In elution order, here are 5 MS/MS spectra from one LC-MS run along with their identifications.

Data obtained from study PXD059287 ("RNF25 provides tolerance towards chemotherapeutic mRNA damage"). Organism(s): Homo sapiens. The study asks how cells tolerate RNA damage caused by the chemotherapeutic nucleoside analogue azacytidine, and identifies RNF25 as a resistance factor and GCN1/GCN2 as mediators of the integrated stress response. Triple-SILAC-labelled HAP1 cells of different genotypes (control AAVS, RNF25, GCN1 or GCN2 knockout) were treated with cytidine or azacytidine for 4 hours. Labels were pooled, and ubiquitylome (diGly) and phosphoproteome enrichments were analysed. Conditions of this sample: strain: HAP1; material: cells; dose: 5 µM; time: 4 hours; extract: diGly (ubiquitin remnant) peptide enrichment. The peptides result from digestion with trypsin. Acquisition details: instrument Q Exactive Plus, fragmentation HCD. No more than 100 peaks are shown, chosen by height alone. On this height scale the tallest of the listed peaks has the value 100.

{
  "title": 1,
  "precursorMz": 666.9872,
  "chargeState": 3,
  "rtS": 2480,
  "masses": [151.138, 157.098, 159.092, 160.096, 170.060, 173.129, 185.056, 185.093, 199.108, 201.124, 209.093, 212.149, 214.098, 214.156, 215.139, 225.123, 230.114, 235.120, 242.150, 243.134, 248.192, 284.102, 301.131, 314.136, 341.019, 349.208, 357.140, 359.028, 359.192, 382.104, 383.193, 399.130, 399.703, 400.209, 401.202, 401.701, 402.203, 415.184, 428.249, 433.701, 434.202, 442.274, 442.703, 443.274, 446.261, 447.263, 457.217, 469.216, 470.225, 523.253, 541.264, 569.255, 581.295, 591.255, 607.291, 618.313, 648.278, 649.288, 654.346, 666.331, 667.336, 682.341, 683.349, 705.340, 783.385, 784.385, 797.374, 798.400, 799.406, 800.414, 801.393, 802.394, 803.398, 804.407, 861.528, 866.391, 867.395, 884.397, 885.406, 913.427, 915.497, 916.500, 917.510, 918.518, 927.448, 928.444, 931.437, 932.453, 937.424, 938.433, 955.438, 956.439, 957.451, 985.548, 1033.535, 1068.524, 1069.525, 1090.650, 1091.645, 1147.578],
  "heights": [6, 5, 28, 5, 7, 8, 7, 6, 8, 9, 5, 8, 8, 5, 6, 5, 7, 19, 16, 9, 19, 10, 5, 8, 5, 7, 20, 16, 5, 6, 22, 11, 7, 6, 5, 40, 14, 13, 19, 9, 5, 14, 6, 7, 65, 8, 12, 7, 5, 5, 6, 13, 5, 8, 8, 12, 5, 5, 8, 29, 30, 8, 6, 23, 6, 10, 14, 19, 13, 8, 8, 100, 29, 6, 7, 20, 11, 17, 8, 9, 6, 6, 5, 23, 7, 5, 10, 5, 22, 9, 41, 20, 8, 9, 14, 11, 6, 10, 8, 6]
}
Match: TPTDPGLDSALEPSGDPHGK(+8)
Match probability: 0.90
Not ruled out: PTTDPGLDSALEPSGDPHGK(+8) (prob. 0.05)
Explained peaks for the leading candidate: 157.10: int(PS-CO); 185.09: int(PS); 199.11: b2; 212.15: y2; 215.14: int(LE-CO); 225.12: int(LE-H2O); 235.12: int(PH); 243.13: int(LE); 314.14: int(PTD); 349.21: y3; 357.14: int(PSGD); 383.19: int(DPGL); 401.20: int(SALE); 401.70: y8^2+; 402.20: y8^2+ 13C; 415.18: b4; 428.25: y4-H2O; 446.26: y4; 447.26: y4 13C; 457.22: y9-H2O^2+; 470.23: int(PGLDS); 541.26: a6; 569.26: b6; 581.30: int(PTDPGL); 591.26: int(PSGDPH); 618.31: y6; 654.35: a7; 682.34: b7; 683.35: b7 13C; 705.34: y7; 784.39: y8-H2O; 797.37: b8; 802.39: y8; 803.40: y8 13C; 804.41: y8 13C2; 866.39: b9-H2O; 867.40: b9-H2O 13C; 884.40: b9; 885.41: b9 13C; 913.43: y9-H2O; 927.45: a10; 928.44: a10 13C; 931.44: y9; 937.42: b10-H2O; 938.43: b10-H2O 13C; 955.44: b10; 956.44: b10 13C; 957.45: b10 13C2; 1068.52: b11; 1069.53: b11 13C

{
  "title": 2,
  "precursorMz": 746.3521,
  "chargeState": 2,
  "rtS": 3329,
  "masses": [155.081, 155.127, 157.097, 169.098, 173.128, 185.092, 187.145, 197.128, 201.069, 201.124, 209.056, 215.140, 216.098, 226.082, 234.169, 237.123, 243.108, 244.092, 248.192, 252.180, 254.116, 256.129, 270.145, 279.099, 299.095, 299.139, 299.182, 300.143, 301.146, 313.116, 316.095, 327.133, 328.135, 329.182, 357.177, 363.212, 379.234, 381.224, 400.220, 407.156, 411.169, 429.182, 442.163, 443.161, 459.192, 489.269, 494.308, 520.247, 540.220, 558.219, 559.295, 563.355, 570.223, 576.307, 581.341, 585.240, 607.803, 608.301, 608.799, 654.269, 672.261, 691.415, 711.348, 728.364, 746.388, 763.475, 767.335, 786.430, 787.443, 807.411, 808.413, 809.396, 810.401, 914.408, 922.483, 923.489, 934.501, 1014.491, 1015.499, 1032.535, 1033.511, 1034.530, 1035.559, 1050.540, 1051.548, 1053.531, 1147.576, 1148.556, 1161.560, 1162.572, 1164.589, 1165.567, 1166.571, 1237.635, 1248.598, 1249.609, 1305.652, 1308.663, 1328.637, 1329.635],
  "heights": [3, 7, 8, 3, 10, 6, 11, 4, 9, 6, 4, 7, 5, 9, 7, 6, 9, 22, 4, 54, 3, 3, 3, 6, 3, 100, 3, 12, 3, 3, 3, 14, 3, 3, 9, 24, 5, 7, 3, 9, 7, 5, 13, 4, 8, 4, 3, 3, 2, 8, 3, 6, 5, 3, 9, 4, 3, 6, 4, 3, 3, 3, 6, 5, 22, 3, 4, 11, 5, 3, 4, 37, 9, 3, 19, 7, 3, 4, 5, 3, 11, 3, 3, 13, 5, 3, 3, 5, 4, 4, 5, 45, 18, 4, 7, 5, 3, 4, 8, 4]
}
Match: YYDQIC[+125.0477]SIEPK[+8.0142]
Match probability: 0.90
Not ruled out: -
Explained peaks: 155.13: y1; 173.13: int(SI-CO); 201.12: int(SI); 216.10: int(DQ-CO); 234.17: y2-H2O; 244.09: int(DQ); 252.18: y2; 279.10: int(YD); 299.14: a2; 300.14: a2 13C; 301.15: a2 13C2; 316.10: int(C[+125.0477]S); 327.13: b2; 328.14: b2 13C; 357.18: int(DQI); 363.21: y3-H2O; 381.22: y3; 407.16: int(YDQ); 411.17: int(IC[+125.0477]S-H2O); 429.18: int(IC[+125.0477]S); 442.16: b3; 494.31: y4; 570.22: b4; 581.34: y5; 809.40: y6; 810.40: y6 13C; 922.48: y7; 923.49: y7 13C; 1032.54: y8-H2O; 1033.51: y8-NH3; 1050.54: y8; 1051.55: y8 13C; 1165.57: y9; 1166.57: y9 13C; 1328.64: y10; 1329.64: y10 13C

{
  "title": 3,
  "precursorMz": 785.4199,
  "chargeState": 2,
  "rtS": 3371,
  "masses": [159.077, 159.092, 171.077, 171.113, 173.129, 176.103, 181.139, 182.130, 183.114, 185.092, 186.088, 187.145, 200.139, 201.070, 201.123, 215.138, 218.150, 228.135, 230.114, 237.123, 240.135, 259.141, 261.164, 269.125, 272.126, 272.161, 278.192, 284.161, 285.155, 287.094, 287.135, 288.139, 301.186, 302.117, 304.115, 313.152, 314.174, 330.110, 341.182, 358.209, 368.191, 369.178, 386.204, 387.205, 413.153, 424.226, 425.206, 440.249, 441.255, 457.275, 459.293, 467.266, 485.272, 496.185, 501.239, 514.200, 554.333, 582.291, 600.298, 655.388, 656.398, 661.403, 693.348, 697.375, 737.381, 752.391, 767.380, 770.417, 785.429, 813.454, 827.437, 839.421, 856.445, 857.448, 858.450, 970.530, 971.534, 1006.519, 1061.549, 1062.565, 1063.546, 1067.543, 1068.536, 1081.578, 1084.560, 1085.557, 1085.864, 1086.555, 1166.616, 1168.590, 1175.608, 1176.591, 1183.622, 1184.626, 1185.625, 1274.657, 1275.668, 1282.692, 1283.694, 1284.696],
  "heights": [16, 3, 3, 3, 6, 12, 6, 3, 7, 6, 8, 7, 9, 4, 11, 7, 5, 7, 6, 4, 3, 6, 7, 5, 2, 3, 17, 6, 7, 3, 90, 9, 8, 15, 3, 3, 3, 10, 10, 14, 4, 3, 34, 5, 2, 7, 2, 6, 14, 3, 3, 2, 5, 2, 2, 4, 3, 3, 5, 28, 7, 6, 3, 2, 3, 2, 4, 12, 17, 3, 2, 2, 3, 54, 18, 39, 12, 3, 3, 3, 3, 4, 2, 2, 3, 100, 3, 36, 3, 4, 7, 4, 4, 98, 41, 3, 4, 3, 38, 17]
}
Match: TGQVVDISDTIYPR(+6)
Match probability: 0.99
Not ruled out: -
Explained peaks: 159.08: b2; 173.13: int(IS-CO); 181.14: y1; 183.11: int(IS-H2O); 186.09: int(GQ); 187.15: int(TI-CO); 200.14: int(QV-CO); 201.12: int(IS); 215.14: int(TI); 228.14: int(QV); 259.14: a3; 261.16: y2-NH3; 269.13: b3-H2O; 278.19: y2; 285.16: int(GQV); 287.14: b3; 288.14: b3 13C; 304.12: int(SDT); 358.21: a4; 368.19: b4-H2O; 369.18: b4-NH3; 386.20: b4; 387.21: b4 13C; 424.23: y3-NH3; 441.26: y3; 457.28: a5; 467.27: b5-H2O; 485.27: b5; 582.29: b6-H2O; 600.30: b6; 655.39: y5; 656.40: y5 13C; 697.38: y12-H2O^2+; 770.42: y6; 857.45: y7; 858.45: y7 13C; 970.53: y8; 971.53: y8 13C; 1067.54: y9-H2O; 1085.56: y9; 1086.56: y9 13C; 1166.62: y10-H2O; 1184.63: y10; 1185.63: y10 13C; 1283.69: y11; 1284.70: y11 13C

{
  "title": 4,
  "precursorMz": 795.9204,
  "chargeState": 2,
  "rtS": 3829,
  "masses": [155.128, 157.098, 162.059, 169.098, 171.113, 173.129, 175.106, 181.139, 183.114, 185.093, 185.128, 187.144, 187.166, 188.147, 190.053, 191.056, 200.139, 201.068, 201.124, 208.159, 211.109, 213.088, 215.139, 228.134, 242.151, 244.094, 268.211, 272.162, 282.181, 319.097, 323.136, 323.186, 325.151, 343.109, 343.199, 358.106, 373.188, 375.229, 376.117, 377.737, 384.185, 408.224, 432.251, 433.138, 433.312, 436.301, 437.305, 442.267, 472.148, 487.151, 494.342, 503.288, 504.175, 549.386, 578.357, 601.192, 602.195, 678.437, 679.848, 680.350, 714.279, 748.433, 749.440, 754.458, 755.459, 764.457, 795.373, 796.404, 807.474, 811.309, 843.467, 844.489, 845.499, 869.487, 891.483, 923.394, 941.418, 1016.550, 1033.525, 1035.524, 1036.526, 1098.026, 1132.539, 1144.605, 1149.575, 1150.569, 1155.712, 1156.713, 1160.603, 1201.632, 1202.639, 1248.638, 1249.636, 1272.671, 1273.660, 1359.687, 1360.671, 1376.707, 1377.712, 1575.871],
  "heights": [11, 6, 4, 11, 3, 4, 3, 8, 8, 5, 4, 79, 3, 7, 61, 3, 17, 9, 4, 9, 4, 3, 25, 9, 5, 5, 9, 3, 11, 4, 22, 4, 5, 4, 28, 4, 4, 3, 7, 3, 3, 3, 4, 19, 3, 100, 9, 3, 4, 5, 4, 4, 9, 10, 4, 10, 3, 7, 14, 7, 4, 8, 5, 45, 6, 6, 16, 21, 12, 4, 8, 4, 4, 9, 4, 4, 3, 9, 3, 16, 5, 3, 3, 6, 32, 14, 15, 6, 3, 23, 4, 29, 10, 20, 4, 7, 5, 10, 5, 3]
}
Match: TLQVNC[+125.0477]EEIPALK[+8.0142]
Match probability: 0.90
Not ruled out: -
Explained peaks: 155.13: y1; 169.10: int(PA); 185.13: int(AL); 187.14: a2; 188.15: a2 13C; 200.14: int(QV-CO); 215.14: b2; 228.13: int(QV); 242.15: int(LQ); 268.21: y2; 282.18: int(IPA); 343.11: int(NC[+125.0477]); 343.20: b3; 358.11: int(C[+125.0477]E); 436.30: y4; 437.31: y4 13C; 442.27: b4; 472.15: int(NC[+125.0477]E); 487.15: int(C[+125.0477]EE); 549.39: y5; 601.19: int(NC[+125.0477]EE); 602.20: int(NC[+125.0477]EE) 13C; 678.44: y6; 679.85: y11-H2O^2+; 680.35: y11-H2O^2+ 13C; 807.47: y7; 1035.52: y8; 1036.53: y8 13C; 1132.54: y9-NH3; 1149.58: y9; 1150.57: y9 13C; 1248.64: y10; 1249.64: y10 13C; 1359.69: y11-NH3; 1376.71: y11; 1377.71: y11 13C

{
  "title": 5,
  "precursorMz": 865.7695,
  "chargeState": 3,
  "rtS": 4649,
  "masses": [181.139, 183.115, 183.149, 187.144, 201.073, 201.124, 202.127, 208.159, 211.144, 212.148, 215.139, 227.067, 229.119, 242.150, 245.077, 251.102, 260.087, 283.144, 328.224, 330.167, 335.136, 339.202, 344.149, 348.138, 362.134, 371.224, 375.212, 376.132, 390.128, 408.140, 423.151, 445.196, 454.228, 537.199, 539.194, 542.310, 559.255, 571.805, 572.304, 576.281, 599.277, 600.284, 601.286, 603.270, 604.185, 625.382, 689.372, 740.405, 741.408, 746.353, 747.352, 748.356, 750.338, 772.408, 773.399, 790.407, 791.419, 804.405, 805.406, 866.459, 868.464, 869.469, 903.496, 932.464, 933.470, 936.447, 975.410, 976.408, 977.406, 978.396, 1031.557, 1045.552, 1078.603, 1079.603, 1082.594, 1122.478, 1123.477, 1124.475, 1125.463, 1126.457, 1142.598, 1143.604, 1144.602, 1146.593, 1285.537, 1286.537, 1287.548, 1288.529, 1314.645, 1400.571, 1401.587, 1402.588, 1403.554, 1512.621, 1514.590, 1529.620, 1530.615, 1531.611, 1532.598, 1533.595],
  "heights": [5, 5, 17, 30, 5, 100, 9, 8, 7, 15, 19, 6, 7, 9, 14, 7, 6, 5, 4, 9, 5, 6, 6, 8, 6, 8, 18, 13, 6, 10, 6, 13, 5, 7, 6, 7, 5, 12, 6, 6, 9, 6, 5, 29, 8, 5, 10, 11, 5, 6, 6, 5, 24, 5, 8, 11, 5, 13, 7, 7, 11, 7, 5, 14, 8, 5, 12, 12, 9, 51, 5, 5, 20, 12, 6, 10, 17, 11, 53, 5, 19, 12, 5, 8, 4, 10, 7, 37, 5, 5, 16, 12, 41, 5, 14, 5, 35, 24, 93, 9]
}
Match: TILQGNYIQYSGDPLQDFTLM(ox)R(+6)
Match probability: 0.99
Not ruled out: -
Explained peaks: 181.14: y1; 187.14: a2; 215.14: b2; 328.22: b3; 542.31: y4; 571.81: y9^2+; 572.30: y9^2+ 13C; 625.38: y5-CH4SO; 689.37: y5; 740.41: y6-CH4SO; 741.41: y6-CH4SO 13C; 772.41: b7-H2O; 790.41: b7; 804.41: y6; 805.41: y6 13C; 868.46: y7-CH4SO; 869.47: y7-CH4SO 13C; 903.50: b8; 932.46: y7; 933.47: y7 13C; 1031.56: b9; 1045.55: y8; 1078.60: y9-CH4SO; 1079.60: y9-CH4SO 13C; 1142.60: y9; 1143.60: y9 13C; 1144.60: y9 13C2; 1314.65: y11